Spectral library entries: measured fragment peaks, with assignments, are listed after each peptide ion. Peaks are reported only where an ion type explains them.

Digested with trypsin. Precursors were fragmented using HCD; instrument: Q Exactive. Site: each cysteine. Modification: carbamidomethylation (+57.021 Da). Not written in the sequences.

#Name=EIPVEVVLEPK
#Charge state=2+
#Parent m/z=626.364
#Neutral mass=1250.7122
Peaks
(215.1389, 100) a2
(169.1334, 79) PV-CO internal
(197.1284, 60) PV internal
(505.2996, 54) y9++
(813.4709, 54) y7
(244.1653, 53) y2
(326.1708, 29) PVE internal
(129.1022, 28) y1-H2O
(1009.5934, 26) y9
(425.2392, 18) PVEV internal
(684.4276, 17) y6
(243.1336, 16) b2
(585.3610, 15) y5
(147.1127, 15) y1
(912.5394, 14) y8
(766.4339, 12) b7
(102.0554, 10) a1
(486.2926, 10) y4
(524.3087, 10) PVEVV internal
(637.3950, 9) PVEVVL internal
(355.1958, 8) y3-H2O
(226.1543, 7) y2-H2O
(130.0861, 7) y1-NH3
(312.2283, 7) VVL internal
(373.2094, 6) y3
(225.1229, 5) b2-H2O
(213.1593, 5) VL internal
Match confidence: 99%

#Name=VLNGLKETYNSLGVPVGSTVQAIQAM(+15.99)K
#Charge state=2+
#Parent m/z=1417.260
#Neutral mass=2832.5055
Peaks
(1346.7167, 100) y13 isotope
(1345.7131, 79) y13
(1489.8101, 63) b14 isotope
(1282.7172, 49) y13-CH4SO isotope
(1488.7981, 43) b14
(1281.7177, 40) y13-CH4SO
(493.2430, 26) y4
(1472.7842, 23) b14-NH3 isotope
(1471.7917, 22) b14-NH3
(365.1850, 17) y3
(384.2253, 17) b4
(1149.5938, 17) y11
(1501.8033, 15) y15
(294.1476, 14) y2
(754.4448, 14) b7
(606.3214, 14) y5
(677.3621, 13) y6
(1333.7145, 11) b12 isotope
(805.4240, 10) y7
(497.3069, 9) b5
(1018.5568, 9) b9
(1332.7103, 9) b12
(1437.7971, 8) y15-CH4SO
(475.2321, 7) y4-H2O
(429.2467, 7) y4-CH4SO
(1133.5985, 7) b10 isotope
(1470.7948, 7) b14-H2O
(476.2200, 7) y4-NH3
(1390.7429, 7) b13 isotope
(1389.7448, 7) b13
(855.4973, 7) b8
(1444.7773, 7) y14
(1085.6002, 6) y11-CH4SO
(1132.5959, 6) b10
(613.3667, 6) y6-CH4SO
(301.1870, 4) y3-CH4SO
(736.4326, 4) b7-H2O
(1815.9589, 4) y18
(625.4076, 4) b6
(1315.6859, 4) b12-NH3
Match confidence: 99%

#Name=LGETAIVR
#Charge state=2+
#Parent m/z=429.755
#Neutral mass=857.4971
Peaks
(86.0968, 100) Imm-L/I
(72.0813, 23) Imm-V
(185.1645, 20) IV-CO internal
(175.1187, 15) y1
(171.1124, 8) b2
(84.0447, 8) Imm-E-H2O
(102.0551, 7) Imm-E
(143.1177, 6) a2
(213.1593, 6) IV internal
(458.3074, 4) y4
(157.1336, 4) AI-CO internal
(559.3581, 4) y5
(74.0605, 4) Imm-T
(274.1870, 3) y2
(387.2723, 2) y3
(159.0763, 2) GE-CO internal
(185.1282, 2) AI internal
(300.1543, 2) b3
(187.0710, 2) GE internal
(112.0869, 1) Imm-R-NH3
Match confidence: 99%

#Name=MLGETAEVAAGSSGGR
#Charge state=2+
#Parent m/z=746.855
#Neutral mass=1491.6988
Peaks
(217.1368, 100) a2
(662.3220, 85) y8
(761.3896, 54) y9
(1062.5125, 52) y12
(890.4321, 51) y10
(591.2844, 41) y7
(520.2445, 40) y6
(175.1189, 39) y1
(961.4658, 36) y11
(1248.5825, 31) y14
(245.1320, 30) b2
(302.1531, 17) b3
(737.8453, 16) p-H2O++
(288.1178, 16) GET internal
(104.0530, 13) Imm-M
(403.2018, 7) a4
(431.1923, 7) b4
Match confidence: 99%